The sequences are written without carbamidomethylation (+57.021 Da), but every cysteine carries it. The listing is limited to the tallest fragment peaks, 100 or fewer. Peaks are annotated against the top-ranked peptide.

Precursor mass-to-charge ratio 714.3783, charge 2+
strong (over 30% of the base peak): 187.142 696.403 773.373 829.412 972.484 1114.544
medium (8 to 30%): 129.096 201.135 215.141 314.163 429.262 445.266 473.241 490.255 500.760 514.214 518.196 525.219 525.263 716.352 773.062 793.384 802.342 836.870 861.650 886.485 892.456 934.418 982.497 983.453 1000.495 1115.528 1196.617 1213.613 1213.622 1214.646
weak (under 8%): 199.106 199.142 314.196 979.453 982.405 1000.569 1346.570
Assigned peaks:
- y4, 490.255
- y6, 716.352
- y7, 773.373
- y10, 1000.495
- y10++, 500.760
- y11, 1114.544
- y12, 1213.613
- b2, 215.141
- y4-NH3, 473.241
- y10-H2O, 982.497
- b6-NH3, 525.263
- a2, 187.142
Proposed sequence: TIVNGGLGPEDSLR, 90%
Mods: none; Molecular formula: C60H102N18O22; Precursor mass error: +0.3 ppm; Intensity explained: 36%; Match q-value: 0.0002; Observed mass: 1426.742 Da; Order taken from the database: T1-I2, G5-L7, P9-E10, D11-R14

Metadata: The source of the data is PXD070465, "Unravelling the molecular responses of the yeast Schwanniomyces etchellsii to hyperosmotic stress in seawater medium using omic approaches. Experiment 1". Sample details: organism: Schwanniomyces etchellsii; strain: CECT 11406; material: yeast cells. Enzymatic digestion was performed using trypsin. Acquisition instrument: TripleTOF 6600+.